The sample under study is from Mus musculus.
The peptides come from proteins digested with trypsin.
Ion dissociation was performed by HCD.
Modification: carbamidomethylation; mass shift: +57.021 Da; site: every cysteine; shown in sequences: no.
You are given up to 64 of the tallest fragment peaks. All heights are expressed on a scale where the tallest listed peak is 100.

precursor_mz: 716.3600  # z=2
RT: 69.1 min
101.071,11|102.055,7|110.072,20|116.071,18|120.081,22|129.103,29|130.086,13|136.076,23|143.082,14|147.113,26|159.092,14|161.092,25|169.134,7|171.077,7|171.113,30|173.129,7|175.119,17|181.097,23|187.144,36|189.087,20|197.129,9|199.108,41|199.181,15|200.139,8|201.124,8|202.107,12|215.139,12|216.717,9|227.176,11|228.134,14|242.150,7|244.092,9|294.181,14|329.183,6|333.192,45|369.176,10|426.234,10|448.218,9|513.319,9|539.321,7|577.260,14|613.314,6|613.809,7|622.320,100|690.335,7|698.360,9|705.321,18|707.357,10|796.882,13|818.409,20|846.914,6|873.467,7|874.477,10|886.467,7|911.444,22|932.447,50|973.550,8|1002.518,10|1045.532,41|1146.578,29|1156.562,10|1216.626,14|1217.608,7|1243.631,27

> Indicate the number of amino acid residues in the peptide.
The peptide has 12 residues.

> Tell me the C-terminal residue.
Lysine, symbol K.

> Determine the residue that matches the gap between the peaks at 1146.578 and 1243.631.
Peak-to-peak difference 97.053; matches proline (P), residue mass 97.053.

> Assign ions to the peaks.
147.113 y1, 333.192 y2, 448.218 y3, 577.260 y4, 705.321 y5, 818.409 y6, 932.447 y7, 1045.532 y8, 1146.578 y9, 1243.631 y10, 622.320 y10²⁺, 189.087 b2, 129.103 y1-H2O, 130.086 y1-NH3, 613.314 y10-H2O²⁺, 613.809 y10-NH3²⁺, 171.077 b2-H2O, 369.176 b4-H2O, 161.092 a2, 707.357 prec-H2O²⁺, 171.113 int TP-CO, 181.097 int TP-H2O, 187.144 int TI-CO, 197.129 int TI-H2O, 199.108 int TP, 200.139 int IN-CO, 215.139 int TI, 228.134 int IN, 242.150 int LQ, 329.183 int TIN, 426.234 int PTIN, 539.321 int PTINL, 101.071 immonium Q, 102.055 immonium E, 159.092 immonium W

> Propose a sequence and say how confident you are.
#1 STPTINLQEDWK (99%)

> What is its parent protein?
Phospholipase B1, membrane-associated (Plb1, Q3TTY0), residues 1195 to 1206.